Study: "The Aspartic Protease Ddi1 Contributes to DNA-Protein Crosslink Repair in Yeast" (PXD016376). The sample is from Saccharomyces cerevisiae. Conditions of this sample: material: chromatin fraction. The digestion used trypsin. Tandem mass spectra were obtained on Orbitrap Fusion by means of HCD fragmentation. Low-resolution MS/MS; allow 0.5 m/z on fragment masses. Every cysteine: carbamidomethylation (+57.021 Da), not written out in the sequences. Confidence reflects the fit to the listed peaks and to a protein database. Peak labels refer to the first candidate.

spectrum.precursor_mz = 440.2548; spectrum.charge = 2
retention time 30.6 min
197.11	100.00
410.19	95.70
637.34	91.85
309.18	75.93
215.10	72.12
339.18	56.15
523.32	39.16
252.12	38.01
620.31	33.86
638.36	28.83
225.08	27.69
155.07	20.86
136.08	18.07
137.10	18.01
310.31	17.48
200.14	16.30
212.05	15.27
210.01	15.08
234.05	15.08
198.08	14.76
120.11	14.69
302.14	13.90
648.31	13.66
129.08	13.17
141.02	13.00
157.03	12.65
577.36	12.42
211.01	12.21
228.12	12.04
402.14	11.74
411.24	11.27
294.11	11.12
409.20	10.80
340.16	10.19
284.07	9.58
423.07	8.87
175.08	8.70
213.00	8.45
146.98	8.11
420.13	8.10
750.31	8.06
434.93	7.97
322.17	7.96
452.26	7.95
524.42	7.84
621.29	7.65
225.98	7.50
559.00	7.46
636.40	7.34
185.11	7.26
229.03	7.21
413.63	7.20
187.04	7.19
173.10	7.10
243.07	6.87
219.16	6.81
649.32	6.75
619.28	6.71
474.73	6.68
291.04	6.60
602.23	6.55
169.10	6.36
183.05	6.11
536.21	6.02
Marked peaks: 155.07 is y1 +K[Label:13C(6)15N(2)]; 252.12 is y2 +P; 309.18 is y3 +G; 410.19 is y4 +T; 523.32 is y5 +L; 637.34 is y6 +N; 750.31 is y7 +L; 243.07 is b2 +EL; 234.05 is y2-H2O; 619.28 is y6-H2O; 620.31 is y6-NH3; 225.08 is b2-H2O; 339.18 is b3-H2O; 452.26 is b4-H2O; 215.10 is a2; 411.24 is y4 13C; 524.42 is y5 13C; 621.29 is y6-NH3 13C; 638.36 is y6 13C
Possible sequences:
1) ELNLTGPK[Label:13C(6)15N(2)] (0.99)
Precursor mass error: -0.3 ppm
Intensity explained: 54%
Backbone bonds with an ion: 7 of 7
Protein: 26S proteasome regulatory subunit RPN1 (RPN1, P38764)
Position in protein: 345-352
Measured neutral mass: 878.495 Da